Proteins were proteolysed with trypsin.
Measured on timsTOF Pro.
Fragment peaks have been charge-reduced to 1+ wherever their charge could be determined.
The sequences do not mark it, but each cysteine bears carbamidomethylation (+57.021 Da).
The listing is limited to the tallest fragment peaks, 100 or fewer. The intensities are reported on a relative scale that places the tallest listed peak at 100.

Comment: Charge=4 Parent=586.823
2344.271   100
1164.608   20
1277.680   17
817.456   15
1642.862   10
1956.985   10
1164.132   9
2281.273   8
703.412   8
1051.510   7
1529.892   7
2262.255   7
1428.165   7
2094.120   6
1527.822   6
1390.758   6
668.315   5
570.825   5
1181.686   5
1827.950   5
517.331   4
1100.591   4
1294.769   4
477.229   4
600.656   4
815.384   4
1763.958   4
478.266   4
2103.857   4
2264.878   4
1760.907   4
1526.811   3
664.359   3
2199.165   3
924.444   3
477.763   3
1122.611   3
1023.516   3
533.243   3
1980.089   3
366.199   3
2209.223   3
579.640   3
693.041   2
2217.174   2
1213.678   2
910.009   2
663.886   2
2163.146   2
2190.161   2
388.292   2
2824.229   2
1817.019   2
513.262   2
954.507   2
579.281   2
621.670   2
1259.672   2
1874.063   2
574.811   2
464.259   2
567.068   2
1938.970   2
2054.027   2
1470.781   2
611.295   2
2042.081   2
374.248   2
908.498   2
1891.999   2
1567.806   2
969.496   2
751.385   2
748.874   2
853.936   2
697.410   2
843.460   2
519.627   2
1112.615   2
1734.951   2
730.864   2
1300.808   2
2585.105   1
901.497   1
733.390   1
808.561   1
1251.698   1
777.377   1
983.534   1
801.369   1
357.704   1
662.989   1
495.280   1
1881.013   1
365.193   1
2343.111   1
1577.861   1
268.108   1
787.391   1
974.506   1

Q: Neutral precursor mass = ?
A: A neutral mass of 2343.263 Da follows from (m/z − 1.00728) × 4.

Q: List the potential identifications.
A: HLNVM[+15.9949]GFHVILIHNWELKK (0.99)

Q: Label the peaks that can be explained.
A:
388.292: y3
517.331: y4
703.412: y5
817.456: y6
954.507: y7
477.763: y7 2+
1529.892: y12
1881.013: y15
1980.089: y16
2094.120: y17
365.193: b3
464.259: b4
611.295: b5
668.315: b6
815.384: b7
1051.510: b9
1164.608: b10
1277.680: b11
1390.758: b12
1527.822: b13
1827.950: b15
1956.985: b16
733.390: b18 3+
1817.019: y15-CH4SO
2190.161: y18-NH3
751.385: b7-CH4SO
1100.591: b10-CH4SO
1213.678: b11-CH4SO
1259.672: b11-H2O
1577.861: b14-CH4SO
1938.970: b16-H2O
787.391: a7
1023.516: a9
570.825: prec-CH4SO 4+
2344.271: prec
478.266: y7 2+ 13C

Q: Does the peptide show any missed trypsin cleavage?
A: 1, C-terminal to K18.

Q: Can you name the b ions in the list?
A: b3, b4, b5, b6, b7, b9, b10, b11, b12, b13, b15, b16 and b18.